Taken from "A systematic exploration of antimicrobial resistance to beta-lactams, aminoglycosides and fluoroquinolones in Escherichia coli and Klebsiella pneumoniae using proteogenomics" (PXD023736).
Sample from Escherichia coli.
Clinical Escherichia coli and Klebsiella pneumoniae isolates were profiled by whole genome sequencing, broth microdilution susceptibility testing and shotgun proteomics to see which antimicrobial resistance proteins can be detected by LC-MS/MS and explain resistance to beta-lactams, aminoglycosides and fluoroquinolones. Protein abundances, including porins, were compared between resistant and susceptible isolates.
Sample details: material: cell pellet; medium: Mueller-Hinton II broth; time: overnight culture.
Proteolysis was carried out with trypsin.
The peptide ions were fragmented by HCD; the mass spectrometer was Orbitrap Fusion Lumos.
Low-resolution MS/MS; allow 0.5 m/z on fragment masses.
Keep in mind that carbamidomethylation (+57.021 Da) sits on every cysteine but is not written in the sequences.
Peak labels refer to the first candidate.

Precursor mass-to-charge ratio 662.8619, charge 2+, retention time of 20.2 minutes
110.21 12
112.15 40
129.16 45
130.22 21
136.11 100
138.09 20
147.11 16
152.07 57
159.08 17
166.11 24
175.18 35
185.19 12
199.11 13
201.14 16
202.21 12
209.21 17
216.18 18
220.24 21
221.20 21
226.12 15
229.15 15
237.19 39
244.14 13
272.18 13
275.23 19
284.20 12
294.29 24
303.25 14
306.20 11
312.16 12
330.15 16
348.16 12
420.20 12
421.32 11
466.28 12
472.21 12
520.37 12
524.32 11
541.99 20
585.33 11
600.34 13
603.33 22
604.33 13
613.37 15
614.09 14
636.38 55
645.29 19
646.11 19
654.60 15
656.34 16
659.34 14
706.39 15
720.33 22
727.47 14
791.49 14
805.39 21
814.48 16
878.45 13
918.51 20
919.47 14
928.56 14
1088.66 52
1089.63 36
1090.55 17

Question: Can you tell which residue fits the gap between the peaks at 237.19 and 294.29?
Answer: With a residue mass of 57.02, glycine (G) matches the gap of 57.10.

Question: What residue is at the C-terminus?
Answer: R (arginine).

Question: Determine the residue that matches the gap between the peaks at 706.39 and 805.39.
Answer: They sit 99.00 apart, and that matches valine (V) (residue mass 99.07).

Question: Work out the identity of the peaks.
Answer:
175.18	y1 +R
706.39	y6
805.39	y7 +V
918.51	y8 +L
1088.66	y10 +GL
613.37	y11^2 +H
237.19	b2 +VH
294.29	b3 +G
520.37	b5 +LL
272.18	y2-17
209.21	a2
110.21	imm H
919.47	y8 isotope
1089.63	y10 isotope

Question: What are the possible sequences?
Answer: VHGLLVQSMANR
Estimated confidence: 0.99